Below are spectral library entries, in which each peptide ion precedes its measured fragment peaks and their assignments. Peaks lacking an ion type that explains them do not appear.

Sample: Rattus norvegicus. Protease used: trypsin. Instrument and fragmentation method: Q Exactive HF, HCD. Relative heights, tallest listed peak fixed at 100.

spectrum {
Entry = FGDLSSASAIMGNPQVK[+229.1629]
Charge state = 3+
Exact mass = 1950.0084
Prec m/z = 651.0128
Ion m/z | RA | ion
:--- | :--- | :---
104.053 | 18 | Imm-M
120.081 | 45 | Imm-F
177.103 | 6 | a2
189.070 | 3 | internal-MG
198.124 | 7 | internal-PQ-28
201.124 | 6 | internal-LS
205.098 | 9 | b2
226.119 | 40 | internal-PQ
230.171 | 10 | cleaved tag
246.108 | 2 | internal-SSA
272.161 | 4 | internal-SAI
303.112 | 11 | internal-MGN
317.146 | 4 | internal-SASA
320.125 | 55 | b3
325.188 | 7 | internal-PQV
342.219 | 18 | y4-17(2+)
343.197 | 3 | internal-ASAI
350.732 | 68 | y4(2+)
376.276 | 75 | y1
475.346 | 100 | y2
520.242 | 5 | b5
586.381 | 14 | y3-17
603.405 | 34 | y3
660.298 | 6 | b7-18
683.428 | 4 | y4-17
700.458 | 92 | y4
747.326 | 3 | b8-18
814.510 | 5 | y5
818.370 | 9 | b9-18
836.377 | 9 | b9
871.517 | 9 | y6
949.468 | 4 | b10
1002.557 | 5 | y7
}
Reliability: 99%